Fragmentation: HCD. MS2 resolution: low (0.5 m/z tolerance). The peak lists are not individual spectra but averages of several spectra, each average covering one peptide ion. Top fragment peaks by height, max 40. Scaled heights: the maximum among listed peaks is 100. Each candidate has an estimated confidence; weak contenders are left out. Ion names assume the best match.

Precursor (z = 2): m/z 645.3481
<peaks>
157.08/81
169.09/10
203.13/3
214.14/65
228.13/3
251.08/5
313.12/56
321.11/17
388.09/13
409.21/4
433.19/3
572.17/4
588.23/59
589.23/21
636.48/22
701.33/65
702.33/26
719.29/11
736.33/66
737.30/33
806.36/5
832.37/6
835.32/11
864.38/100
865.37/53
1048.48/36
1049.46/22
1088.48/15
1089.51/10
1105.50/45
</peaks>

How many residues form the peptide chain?
Residues: 10.

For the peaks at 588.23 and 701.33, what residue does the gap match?
The difference is 113.10, which corresponds to leucine or isoleucine (L/I), residue mass 113.08.

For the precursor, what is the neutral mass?
Evaluating 2 × (m/z − 1.00728) gives 1288.682 Da.

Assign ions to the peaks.
| m/z | ion |
|---|---|
| 588.23 | y4 |
| 701.33 | y5 |
| 864.38 | y6 |
| 433.19 | y6²⁺ |
| 1105.50 | y8 |
| 313.12 | b3 |
| 321.11 | y2-NH3 |
| 1088.48 | y8-NH3 |
| 409.21 | b4-NH3 |
| 572.17 | b5-NH3 |
| 157.08 | a2 |
| 636.48 | precursor-H2O²⁺ |
| 865.37 | y6+i |
| 1089.51 | y8-NH3+i |

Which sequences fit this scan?
AIQLYLSYYR [99%]

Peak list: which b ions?
b3.

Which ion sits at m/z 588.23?
At m/z 588.23 the ion is y4, which denotes the last 4 residues (SYYR), charge 1+.